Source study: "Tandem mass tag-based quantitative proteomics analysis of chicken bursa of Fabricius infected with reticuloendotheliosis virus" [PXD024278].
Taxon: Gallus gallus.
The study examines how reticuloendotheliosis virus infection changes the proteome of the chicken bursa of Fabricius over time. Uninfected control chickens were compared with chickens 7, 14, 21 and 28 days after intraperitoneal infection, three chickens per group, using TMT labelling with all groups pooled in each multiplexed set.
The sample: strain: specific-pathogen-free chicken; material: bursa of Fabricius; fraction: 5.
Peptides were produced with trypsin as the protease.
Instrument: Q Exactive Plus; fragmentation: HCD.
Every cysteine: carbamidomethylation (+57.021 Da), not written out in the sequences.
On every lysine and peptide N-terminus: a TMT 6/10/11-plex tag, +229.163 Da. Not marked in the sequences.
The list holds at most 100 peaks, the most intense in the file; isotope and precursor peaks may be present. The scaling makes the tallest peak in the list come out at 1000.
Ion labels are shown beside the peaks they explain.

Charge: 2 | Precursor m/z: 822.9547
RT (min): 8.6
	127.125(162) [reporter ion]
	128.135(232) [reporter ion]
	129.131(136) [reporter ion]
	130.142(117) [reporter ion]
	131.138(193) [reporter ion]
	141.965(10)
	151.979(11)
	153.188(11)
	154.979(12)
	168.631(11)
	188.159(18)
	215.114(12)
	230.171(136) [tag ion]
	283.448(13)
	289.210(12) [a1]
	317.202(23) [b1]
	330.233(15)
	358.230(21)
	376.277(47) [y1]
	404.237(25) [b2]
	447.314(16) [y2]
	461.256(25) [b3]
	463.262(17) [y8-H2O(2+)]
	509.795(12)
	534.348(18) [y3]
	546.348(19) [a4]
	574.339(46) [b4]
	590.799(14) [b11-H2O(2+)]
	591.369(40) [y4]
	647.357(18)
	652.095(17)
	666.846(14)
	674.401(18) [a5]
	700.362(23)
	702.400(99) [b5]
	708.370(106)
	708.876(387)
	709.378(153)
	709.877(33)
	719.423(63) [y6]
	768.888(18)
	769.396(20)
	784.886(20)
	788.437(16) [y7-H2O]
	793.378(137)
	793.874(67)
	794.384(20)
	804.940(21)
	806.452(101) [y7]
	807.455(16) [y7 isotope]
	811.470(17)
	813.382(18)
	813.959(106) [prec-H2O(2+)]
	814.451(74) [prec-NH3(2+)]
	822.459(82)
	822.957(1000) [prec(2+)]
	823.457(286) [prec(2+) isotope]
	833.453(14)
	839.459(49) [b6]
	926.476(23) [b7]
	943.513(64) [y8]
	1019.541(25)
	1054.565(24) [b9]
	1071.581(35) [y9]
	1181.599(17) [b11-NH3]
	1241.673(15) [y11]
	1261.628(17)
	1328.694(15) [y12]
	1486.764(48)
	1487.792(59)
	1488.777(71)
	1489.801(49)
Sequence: SSGLQHSGAGSAK
Posterior probability: 0.99
Organism: Gallus gallus; Neutral mass: 1643.895 Da